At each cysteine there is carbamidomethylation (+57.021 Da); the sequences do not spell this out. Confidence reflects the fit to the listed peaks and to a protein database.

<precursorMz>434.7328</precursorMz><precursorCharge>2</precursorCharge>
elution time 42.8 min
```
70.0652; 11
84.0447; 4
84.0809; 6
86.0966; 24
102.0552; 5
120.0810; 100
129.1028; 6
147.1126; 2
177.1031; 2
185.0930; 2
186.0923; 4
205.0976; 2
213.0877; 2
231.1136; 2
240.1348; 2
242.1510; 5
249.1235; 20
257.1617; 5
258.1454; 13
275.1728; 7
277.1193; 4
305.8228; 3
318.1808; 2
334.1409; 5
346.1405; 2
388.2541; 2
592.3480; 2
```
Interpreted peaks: [(147.1126, "y1"), (275.1728, "y2"), (388.2541, "y3"), (592.3480, "y5"), (277.1193, "b2"), (334.1409, "b3"), (129.1028, "y1-H2O"), (257.1617, "y2-H2O"), (258.1454, "y2-NH3"), (249.1235, "a2"), (177.1031, "GF-CO internal"), (205.0976, "GF internal"), (242.1510, "IQ internal"), (318.1808, "GFI internal"), (84.0447, "E-H2O immonium"), (84.0809, "K-NH3 immonium"), (86.0966, "L/I immonium"), (102.0552, "E immonium"), (120.0810, "F immonium")]
Assignment: FEGFIQK (confidence 99%)
Modified residues: none | Molecular formula: C42H61N9O11 | Precursor mass error: +2.3 ppm | Share of listed intensity explained: 88% | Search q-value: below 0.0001 | Measured neutral mass: 867.451 Da

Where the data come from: The proteins had been digested by trypsin. The data come from Q Exactive.